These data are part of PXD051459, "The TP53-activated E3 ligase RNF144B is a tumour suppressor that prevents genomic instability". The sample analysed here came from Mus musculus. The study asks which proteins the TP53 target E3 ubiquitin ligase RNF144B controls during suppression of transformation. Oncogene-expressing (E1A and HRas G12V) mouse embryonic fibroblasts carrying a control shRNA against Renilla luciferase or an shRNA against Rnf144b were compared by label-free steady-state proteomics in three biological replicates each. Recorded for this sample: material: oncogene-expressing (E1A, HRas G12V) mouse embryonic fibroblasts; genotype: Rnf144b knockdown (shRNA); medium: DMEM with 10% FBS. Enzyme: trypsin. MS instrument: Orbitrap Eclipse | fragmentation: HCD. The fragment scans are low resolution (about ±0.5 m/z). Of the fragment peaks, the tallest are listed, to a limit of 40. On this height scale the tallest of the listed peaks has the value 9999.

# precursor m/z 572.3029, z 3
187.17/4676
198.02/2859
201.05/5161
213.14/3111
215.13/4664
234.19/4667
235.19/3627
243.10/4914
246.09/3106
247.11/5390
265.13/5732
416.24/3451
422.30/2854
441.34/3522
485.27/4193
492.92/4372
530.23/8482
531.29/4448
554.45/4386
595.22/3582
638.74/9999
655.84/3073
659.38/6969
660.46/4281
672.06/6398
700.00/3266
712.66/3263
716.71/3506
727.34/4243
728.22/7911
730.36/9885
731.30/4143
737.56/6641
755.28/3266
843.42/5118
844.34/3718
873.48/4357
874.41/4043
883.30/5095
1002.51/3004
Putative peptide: GSAEITTLVLAENSPGR
Confidence in the match: 0.90
Chemical formula: C72H123N21O27
Precursor error: -1.7 ppm
Intensity explained: 23%
Bond coverage: 5 of 16
Source protein: Structural maintenance of chromosomes flexible hinge domain-containing protein 1 (Smchd1, Q6P5D8)
Position in protein: 1569-1585
Taxon: Mus musculus
Neutral mass: 1713.887 Da
Stretches of unproven order: G1-V9, S14-R17
Fragment matches: 730.36 y7+, 530.23 y5+, 659.38 y6+, 843.42 y8+, 731.30 y7+ M+1, 416.24 y4+, 198.02 b3-H2O+, 422.30 y8++